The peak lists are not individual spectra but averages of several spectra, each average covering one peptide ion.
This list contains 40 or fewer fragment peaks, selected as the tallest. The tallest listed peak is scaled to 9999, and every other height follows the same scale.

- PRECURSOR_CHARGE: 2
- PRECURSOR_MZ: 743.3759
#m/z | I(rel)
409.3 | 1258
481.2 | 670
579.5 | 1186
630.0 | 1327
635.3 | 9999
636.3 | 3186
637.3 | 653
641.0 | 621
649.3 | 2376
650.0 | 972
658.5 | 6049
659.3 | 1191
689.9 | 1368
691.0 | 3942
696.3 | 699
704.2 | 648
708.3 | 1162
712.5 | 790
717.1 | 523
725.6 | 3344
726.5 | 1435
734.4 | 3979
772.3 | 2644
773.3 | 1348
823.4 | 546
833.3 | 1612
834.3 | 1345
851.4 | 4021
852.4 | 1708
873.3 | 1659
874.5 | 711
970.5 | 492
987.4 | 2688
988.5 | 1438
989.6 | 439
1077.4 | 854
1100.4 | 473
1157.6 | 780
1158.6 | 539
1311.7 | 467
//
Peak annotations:
409.3	y3
635.3	y5
772.3	y6
873.3	y7
987.4	y8
1100.4	y9
1157.6	y10
579.5	y10^2+
630.0	y11^2+
658.5	y12^2+
708.3	y13^2+
851.4	b9
1077.4	b11
1311.7	b13
970.5	y8-NH3
649.3	y12-H2O^2+
481.2	b6-H2O
696.3	b8-H2O
833.3	b9-H2O
823.4	a9
734.4	parent-H2O^2+
636.3	y5 13C
773.3	y6 13C
852.4	b9 13C
988.5	y8 13C
1158.6	y10 13C
Sequence: AVGTGLNTHPEYAR
Chance of being right: 99%
Chemical formula: C64H100N20O21 | Monoisotopic mass: 1484.7372 Da | Matched intensity: 75% | Species: Escherichia coli | Order not shown by the fragments: P10-E11, Y12-A13

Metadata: The sample originates from Escherichia coli. Fragmentation mode: CID. MS2 resolution: low (0.5 m/z tolerance).